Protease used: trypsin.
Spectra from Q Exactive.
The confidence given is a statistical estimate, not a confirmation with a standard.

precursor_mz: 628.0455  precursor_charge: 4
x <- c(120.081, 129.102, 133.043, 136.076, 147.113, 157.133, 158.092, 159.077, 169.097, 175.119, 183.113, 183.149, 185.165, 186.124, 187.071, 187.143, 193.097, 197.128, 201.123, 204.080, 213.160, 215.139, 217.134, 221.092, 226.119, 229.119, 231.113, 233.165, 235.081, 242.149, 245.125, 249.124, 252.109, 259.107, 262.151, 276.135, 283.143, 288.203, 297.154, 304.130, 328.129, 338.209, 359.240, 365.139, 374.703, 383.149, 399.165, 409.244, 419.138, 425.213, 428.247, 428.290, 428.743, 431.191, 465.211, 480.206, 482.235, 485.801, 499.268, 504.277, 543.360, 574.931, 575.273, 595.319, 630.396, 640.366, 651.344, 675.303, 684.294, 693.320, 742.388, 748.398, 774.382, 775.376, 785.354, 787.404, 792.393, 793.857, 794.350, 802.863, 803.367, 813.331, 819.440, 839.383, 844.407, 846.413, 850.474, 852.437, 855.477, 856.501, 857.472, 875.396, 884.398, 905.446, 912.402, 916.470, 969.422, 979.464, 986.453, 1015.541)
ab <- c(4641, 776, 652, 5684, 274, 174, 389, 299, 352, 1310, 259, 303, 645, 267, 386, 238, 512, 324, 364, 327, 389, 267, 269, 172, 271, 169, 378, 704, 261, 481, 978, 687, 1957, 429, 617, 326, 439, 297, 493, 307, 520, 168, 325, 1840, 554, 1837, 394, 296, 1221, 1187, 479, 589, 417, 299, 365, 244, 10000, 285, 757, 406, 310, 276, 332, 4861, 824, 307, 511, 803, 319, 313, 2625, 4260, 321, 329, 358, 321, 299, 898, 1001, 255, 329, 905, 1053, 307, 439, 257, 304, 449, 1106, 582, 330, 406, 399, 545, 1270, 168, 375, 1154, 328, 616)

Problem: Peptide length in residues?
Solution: Residue count: 22.

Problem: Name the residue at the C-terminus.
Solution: R = arginine.

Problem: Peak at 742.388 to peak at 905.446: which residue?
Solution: The gap equals 163.058 and corresponds to tyrosine (Y), which has a residue mass of 163.063.

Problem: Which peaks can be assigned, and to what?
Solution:
y1	175.119
y2	262.151
y3	425.213
y4	482.235
y5	595.319
y6	742.388
y7	905.446
b2	252.109
b3	383.149
b4	480.206
b6	684.294
b7	813.331
b8	912.402
b9	969.422
b15(2+)	802.863
b16(2+)	884.398
y1-17	158.092
y2-17	245.125
y4-17	465.211
b2-17	235.081
b3-18	365.139
b15-18(2+)	793.857
b15-17(2+)	794.350
b16-18(2+)	875.396
internal GT	159.077
internal GK	186.124
internal GE	187.071
internal YG-28	193.097
internal EV-28	201.123
internal YG	221.092
internal EV	229.119
internal PFGE	431.191
imm(F)	120.081
imm(Y)	136.076
b15(2+) isotope	803.367

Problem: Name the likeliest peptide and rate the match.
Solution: HNMPFGEVGKGEYGTYFIGYSR
Confidence in the match: firm, 99%

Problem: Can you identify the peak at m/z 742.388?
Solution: Peak at m/z 742.388, assigned y6: the last 6 residues (FIGYSR), charge 1+.